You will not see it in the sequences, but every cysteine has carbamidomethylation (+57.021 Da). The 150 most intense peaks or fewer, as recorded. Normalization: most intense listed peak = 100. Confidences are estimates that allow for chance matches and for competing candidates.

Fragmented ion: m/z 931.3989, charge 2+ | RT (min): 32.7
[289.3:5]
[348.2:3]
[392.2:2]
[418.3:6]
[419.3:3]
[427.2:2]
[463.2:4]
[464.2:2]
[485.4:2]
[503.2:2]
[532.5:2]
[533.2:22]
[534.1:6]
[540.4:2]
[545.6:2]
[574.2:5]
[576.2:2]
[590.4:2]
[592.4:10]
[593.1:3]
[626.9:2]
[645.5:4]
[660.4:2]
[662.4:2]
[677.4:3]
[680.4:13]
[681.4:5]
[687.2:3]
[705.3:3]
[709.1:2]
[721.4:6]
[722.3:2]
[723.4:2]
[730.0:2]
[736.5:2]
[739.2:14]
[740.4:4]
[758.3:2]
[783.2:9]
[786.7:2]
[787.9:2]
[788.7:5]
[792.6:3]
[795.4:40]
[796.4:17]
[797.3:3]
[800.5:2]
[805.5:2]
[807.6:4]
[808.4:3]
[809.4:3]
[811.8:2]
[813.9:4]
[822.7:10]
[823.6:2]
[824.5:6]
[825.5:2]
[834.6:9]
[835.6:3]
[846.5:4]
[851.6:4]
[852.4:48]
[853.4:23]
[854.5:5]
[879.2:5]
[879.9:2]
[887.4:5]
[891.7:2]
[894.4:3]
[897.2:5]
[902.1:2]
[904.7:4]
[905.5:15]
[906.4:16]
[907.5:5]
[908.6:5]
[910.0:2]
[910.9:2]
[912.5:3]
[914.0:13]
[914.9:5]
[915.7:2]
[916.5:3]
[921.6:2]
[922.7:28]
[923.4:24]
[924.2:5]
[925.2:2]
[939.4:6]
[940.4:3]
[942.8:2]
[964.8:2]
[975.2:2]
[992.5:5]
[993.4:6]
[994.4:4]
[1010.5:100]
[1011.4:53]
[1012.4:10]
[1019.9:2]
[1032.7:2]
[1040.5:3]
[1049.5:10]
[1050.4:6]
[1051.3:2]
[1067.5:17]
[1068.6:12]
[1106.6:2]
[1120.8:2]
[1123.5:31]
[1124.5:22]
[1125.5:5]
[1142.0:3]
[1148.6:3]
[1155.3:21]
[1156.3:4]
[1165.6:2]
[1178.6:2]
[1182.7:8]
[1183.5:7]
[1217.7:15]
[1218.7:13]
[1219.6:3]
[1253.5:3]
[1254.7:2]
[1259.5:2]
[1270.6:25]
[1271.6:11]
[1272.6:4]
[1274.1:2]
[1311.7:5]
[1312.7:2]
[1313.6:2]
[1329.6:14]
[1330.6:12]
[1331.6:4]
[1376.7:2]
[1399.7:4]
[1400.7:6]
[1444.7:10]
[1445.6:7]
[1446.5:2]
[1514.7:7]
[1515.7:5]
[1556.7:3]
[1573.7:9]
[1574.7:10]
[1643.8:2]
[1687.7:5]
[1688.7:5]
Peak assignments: 289.3: y2 +NR | 418.3: y3 +E | 533.2: y4 +D | 680.4: y5 +F | 795.4: y6 +D | 923.4: y7 +Q | 1010.5: y8 +S | 1123.5: y9 +L | 1270.6: y10 +F | 1399.7: y11 +E | 1514.7: y12 +D | 822.7: y13^2+ +E | 348.2: b3 +AFE | 463.2: b4 +D | 592.4: b5 +E | 739.2: b6 +F | 852.4: b7 +L | 939.4: b8 +S | 1067.5: b9 +Q | 1182.7: b10 +D | 1329.6: b11 +F | 1444.7: b12 +D | 1573.7: b13 +E | 1687.7: b14 +N | 906.4: y7-17 | 992.5: y8-18 | 574.2: b5-18 | 1049.5: b9-18 | 1165.6: b10-17 | 1311.7: b11-18 | 1556.7: b13-17 | 922.7: precursor-18^2+ | 534.1: y4 M+1 | 681.4: y5 M+1 | 740.4: b6 M+1 | 796.4: y6 M+1 | 853.4: b7 M+1 | 907.5: y7-17 M+1 | 924.2: y7 M+1 | 940.4: b8 M+1 | 1011.4: y8 M+1 | 1068.6: b9 M+1 | 1124.5: y9 M+1 | 1183.5: b10 M+1 | 1271.6: y10 M+1 | 1330.6: b11 M+1 | 1445.6: b12 M+1 | 1515.7: y12 M+1 | 1574.7: b13 M+1 | 1688.7: b14 M+1
Candidate: AFEDEFLSQDFDENR (99%)
Modified residues: none
Elemental formula: C81H112N20O31
Intensity explained: 66%
Bonds covered: 13 of 14
From protein: V-type ATP synthase beta chain (atpB, A0AAC9QXH6)

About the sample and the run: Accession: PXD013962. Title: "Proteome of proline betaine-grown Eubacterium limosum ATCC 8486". The sample originates from Eubacterium limosum. Conditions of this sample: strain: ATCC 8486; material: cells; medium: defined medium with 50 mM proline betaine; treatment: growth substrate proline betaine. Cleaved with trypsin. The spectra were recorded on Orbitrap Fusion. Fragment tolerance: 0.5 m/z.